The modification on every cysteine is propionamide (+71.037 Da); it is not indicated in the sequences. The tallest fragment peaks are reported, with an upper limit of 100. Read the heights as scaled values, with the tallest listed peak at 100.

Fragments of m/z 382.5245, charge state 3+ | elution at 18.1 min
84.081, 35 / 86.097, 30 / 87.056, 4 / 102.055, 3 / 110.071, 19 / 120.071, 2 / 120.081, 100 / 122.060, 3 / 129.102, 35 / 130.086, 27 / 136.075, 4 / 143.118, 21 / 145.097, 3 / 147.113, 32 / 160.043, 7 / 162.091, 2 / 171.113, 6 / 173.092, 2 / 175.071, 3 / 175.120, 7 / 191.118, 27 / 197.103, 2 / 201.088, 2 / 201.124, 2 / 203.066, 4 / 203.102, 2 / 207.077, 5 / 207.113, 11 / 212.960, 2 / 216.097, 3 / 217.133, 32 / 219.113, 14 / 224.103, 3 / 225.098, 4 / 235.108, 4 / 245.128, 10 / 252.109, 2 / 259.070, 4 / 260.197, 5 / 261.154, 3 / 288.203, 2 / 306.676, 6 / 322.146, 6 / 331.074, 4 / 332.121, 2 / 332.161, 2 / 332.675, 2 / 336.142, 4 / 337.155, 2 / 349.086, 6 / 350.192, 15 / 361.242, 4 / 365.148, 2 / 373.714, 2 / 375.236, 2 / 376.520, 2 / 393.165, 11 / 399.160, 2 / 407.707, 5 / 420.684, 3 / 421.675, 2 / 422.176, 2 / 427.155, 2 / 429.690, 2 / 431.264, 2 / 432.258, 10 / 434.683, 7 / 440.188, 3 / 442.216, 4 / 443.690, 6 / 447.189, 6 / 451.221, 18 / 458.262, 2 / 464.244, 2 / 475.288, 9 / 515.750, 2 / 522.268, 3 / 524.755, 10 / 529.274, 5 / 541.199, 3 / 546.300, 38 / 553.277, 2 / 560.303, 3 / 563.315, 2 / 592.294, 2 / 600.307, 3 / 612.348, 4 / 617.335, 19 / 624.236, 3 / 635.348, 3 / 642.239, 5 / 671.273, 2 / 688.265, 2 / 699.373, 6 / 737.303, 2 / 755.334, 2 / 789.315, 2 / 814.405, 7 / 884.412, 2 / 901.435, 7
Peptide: SIMDPNQNVK (confidence 90%)
PTMs: none; Calculated mass: 1144.5547 Da; Intensity explained: 27%; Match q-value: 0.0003; Protein match: Rho-related GTP-binding protein RhoE (RND3, A5PKJ7); Observed mass: 1144.552 Da; Order not shown by the fragments: S1-I2, P5-V9
Peak assignments:
84.081 → imm(K-NH3)
129.102 → y1-H2O
147.113 → y1
86.097 → imm(L/I)
130.086 → y1-NH3
350.192 → y6++
814.405 → y7
699.373 → y6
447.189 → b4
407.707 → y7++
87.056 → imm(N)
376.520 → parent-H2O+++
201.124 → b2
332.161 → b3
Probable second peptide in the scan: FANGSIR (2+), giving y1 175.120, b2 219.113, y2 288.203, y3 375.236, y4 432.258, y5 546.300, y6 617.335

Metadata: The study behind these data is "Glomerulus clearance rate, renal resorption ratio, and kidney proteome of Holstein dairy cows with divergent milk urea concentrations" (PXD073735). Material from Bos taurus was analysed. Conditions of this sample: strain: German Holstein; material: kidney cortex and medulla; medium: total mixed ration, 15% crude protein. Digestion was done with trypsin. MS used: Q Exactive HF.